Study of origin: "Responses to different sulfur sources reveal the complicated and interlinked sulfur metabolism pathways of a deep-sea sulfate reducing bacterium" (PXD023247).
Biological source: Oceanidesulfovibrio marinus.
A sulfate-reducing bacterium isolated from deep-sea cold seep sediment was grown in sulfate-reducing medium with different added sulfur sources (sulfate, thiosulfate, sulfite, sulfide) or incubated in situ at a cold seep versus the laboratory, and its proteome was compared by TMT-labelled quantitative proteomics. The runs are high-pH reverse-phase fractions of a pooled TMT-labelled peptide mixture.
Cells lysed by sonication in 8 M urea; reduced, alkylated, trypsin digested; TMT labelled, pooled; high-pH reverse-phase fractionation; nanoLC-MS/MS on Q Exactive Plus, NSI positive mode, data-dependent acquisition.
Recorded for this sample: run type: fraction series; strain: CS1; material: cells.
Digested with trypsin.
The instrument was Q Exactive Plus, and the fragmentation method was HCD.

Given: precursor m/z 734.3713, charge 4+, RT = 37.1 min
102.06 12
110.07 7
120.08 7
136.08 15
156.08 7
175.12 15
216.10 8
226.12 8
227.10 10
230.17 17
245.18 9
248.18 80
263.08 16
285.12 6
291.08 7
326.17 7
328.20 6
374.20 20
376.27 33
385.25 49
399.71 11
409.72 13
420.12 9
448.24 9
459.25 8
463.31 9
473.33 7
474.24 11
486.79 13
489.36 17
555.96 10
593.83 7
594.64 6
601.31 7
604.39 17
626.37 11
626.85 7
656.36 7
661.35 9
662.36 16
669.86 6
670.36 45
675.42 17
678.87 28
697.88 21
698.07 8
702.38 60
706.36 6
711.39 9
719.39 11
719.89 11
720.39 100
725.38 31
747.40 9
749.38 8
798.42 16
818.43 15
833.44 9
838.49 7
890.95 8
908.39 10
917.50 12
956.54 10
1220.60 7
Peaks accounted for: imm(E) 102.06 | imm(Y) 136.08 | cleaved tag 230.17 | y2++ 245.18 | y1+ 376.27 | y2+ 489.36 | y3+ 604.39 | y4+ 675.42 | b6+ 818.43 | y5+ 838.49 | b7+ 917.50
Top candidate: [+229.1629]-ELAGM[+15.9949]AVSQSAIGSC[+57.0215]TNSSYADLK[+229.1629] (90%)
Elemental formula: C117[13C]8H206N30[15N]2O44S2 | Monoisotopic mass: 2933.4516 Da | Explained intensity: 17% | Backbone bonds with an ion: 7 of 23 | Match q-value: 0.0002 | Residues whose order the peaks leave open: E1-A6, S8-S19